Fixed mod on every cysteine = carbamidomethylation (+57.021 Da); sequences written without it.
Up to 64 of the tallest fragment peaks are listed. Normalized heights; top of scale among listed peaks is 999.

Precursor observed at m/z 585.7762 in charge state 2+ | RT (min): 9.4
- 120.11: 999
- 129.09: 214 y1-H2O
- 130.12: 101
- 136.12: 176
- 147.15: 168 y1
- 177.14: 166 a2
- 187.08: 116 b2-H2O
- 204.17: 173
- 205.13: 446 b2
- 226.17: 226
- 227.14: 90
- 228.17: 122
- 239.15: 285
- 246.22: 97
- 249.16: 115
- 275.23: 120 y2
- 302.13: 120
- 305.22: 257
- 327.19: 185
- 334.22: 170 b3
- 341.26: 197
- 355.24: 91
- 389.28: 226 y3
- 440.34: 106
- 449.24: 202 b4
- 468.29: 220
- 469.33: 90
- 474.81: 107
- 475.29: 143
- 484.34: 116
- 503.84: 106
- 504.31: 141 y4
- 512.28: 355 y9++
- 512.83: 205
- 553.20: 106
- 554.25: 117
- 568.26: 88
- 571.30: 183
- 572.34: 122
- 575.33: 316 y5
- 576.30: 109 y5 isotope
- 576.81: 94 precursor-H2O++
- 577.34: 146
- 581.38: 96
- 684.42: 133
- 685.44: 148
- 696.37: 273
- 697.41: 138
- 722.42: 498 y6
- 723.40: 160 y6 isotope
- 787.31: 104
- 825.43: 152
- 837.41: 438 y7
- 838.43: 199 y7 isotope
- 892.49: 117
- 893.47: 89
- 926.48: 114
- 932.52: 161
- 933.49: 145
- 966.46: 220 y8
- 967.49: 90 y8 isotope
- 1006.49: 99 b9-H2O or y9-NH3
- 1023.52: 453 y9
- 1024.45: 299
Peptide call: FGEDFADNKK
Confidence in the match: 0.99
Molecular formula: C52H75N13O18 | Calculated mass: 1169.5353 Da | Matched intensity: 41% | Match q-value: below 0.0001 | Species: Nitrosopumilus maritimus | Stretches of unproven order: none

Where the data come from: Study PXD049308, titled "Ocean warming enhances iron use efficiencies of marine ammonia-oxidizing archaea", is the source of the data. The sample under study is from Nitrosopumilus maritimus SCM1. The sample: strain: SCM1; material: whole cells; medium: trace metal clean medium with 1 mM ammonia. Protease used: trypsin. Instrument of acquisition: Orbitrap Fusion. Low-resolution MS/MS; allow 0.5 m/z on fragment masses.